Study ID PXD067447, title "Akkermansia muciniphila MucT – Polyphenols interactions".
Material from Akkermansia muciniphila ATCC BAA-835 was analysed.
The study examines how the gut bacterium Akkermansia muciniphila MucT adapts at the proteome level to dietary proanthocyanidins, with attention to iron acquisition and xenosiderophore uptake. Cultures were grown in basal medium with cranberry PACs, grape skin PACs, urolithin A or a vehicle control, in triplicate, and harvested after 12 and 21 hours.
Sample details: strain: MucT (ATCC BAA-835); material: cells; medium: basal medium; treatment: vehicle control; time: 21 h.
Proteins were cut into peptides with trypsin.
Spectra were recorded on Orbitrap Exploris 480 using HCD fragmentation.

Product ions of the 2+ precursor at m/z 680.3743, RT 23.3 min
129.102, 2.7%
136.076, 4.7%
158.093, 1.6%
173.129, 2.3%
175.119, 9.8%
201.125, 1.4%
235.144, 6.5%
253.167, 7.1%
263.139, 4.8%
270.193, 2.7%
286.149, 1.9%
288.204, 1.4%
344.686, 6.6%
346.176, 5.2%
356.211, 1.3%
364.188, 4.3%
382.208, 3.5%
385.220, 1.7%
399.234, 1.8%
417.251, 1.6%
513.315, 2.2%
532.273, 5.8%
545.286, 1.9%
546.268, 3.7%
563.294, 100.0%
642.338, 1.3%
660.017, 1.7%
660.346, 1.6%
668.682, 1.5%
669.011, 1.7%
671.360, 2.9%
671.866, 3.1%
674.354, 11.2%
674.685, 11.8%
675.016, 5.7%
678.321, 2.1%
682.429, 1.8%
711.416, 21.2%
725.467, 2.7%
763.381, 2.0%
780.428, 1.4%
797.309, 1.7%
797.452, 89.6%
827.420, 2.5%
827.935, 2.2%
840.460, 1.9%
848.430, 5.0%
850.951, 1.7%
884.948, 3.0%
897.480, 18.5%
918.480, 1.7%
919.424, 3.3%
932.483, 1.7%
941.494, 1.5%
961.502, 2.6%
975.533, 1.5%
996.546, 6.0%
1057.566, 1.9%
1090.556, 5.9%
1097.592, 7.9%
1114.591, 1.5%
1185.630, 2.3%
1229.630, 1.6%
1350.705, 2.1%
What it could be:
#1 IRELGIDPYGAR, very high, 99%
Chemical formula: C60H98N18O18
Calculated monoisotopic mass: 1358.7306 Da
Error: +2.5 ppm
Intensity explained: 60%
Backbone bonds with an ion: 8 of 11
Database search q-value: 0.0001
Protein: Lysine--tRNA ligase (lysS, B2UQ97)
Position in protein: 27-38
Taxon: Akkermansia muciniphila
Precursor neutral mass: 1358.734 Da
Order not fixed by the main ion series: I1-R2, G5-I6, P8-Y9
Explained peaks:
136.076,Imm-Y
158.093,y1-NH3
175.119,y1
253.167,b2-NH3
270.193,b2
286.149,y3-NH3
382.208,b3-NH3
399.234,b3
546.268,y5-NH3
563.294,y5
671.360,p-H2O(2+)
671.866,p-NH3(2+)
678.321,y6
682.429,b6
780.428,b7-NH3
797.452,b7
848.430,y8
961.502,y9
1057.566,b9
1090.556,y10
1114.591,b10
1185.630,b11
1229.630,y11-NH3
Likely also present: VYTVGEPTPLQR [z=2] - b2 263.139, b3 364.188, y4 513.315, y6 711.416, y7 840.460, y8 897.480, y9 996.546, y10 1097.592